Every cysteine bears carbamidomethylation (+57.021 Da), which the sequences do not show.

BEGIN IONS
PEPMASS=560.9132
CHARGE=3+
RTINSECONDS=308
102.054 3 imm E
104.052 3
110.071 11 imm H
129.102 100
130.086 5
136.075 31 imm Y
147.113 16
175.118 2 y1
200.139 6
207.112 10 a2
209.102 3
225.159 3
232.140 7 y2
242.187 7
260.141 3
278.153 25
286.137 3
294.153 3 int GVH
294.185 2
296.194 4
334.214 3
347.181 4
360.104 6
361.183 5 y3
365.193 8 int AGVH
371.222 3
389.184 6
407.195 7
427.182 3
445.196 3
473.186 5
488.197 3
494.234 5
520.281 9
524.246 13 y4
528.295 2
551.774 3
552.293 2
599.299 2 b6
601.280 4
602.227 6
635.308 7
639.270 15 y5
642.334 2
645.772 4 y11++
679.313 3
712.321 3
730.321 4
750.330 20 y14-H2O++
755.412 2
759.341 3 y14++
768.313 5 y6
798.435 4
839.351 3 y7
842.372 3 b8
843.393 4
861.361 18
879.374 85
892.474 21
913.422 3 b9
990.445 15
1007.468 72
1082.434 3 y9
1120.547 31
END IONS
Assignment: YAGVHAENAEDYEGR
Confidence in the match: 99%
Other contenders: none found
Mods: none | Molecular formula: C71H101N21O27 | Error: +0.1 ppm | Bond coverage: 10 of 14
Probably co-isolated: IKEDDIEMK (2+, m/z 560.78): 147.113 [y1], 242.187 [b2], 278.153 [y2], 407.195 [y3], 520.281 [y4], 601.280 [b5], 635.308 [y5], 879.374 [y7], 1007.468 [y8]

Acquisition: The peptides result from digestion with trypsin. MS used: Orbitrap Fusion Lumos.